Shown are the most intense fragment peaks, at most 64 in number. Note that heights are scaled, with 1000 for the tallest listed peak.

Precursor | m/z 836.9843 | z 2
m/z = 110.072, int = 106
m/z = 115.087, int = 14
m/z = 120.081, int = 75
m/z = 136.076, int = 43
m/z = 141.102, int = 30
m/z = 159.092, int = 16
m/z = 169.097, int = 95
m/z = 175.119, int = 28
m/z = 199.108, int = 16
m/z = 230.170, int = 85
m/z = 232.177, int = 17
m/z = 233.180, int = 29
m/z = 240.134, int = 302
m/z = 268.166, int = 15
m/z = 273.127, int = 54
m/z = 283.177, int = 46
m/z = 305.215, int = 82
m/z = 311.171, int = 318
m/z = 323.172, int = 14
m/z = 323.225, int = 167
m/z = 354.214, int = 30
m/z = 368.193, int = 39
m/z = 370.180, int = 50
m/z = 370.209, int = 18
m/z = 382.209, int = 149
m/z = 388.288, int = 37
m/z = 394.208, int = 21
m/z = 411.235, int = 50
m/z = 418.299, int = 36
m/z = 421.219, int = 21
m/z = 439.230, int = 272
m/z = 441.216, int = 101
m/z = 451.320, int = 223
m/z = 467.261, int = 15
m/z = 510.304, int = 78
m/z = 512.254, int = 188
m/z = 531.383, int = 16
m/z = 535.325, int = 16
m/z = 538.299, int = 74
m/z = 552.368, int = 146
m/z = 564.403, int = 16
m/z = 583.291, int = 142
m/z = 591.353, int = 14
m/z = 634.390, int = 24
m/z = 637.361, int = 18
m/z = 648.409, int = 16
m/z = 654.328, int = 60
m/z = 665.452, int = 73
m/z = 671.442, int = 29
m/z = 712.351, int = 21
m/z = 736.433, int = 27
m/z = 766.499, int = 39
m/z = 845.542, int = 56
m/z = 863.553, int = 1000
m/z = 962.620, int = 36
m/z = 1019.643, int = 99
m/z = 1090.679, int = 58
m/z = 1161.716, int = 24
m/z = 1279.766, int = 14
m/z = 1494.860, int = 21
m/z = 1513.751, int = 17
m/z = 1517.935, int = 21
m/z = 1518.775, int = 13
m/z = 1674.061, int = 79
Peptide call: [Acetyl]-MVPAAAAGVPTLTK[TMTpro]
Confidence: confident
Modifications: acetylation on the N-terminus and a TMTpro tag on K14
Molecular formula: C69[13C]7H130N16[15N]2O21S
Calculated monoisotopic mass: 1671.9554 Da
Precursor error: -0.8 ppm
Cleavages seen: 12 of 13
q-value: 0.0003
Organism: Python bivittatus
Observed mass: 1671.954 Da
Annotated peaks: 141.102: internal-PA-CO; 169.097: internal-PA; 199.108: internal-PT; 240.134: internal-PAA; 268.166: internal-VPA; 273.127: b2; 305.215: intact tag; 311.171: internal-PAAA; 370.180: b3; 382.209: internal-PAAAA; 439.230: internal-PAAAAG; 441.216: b4; 451.320: y1; 512.254: b5; 552.368: y2; 583.291: b6; 654.328: b7; 665.452: y3; 766.499: y4; 845.542: y5-H2O; 863.553: y5; 962.620: y6; 1019.643: y7; 1090.679: y8; 1161.716: y9

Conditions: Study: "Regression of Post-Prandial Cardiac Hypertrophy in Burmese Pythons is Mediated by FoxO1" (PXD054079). Sampled organism(s): Python bivittatus. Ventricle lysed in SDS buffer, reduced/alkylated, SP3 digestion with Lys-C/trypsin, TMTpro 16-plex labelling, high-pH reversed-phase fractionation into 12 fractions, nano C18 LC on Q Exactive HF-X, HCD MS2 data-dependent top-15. The proteins underwent trypsin digestion. Data acquired on Q Exactive HF-X. These are deconvoluted peaks, so an ion of higher charge, the precursor included, can appear at its 1+ m/z.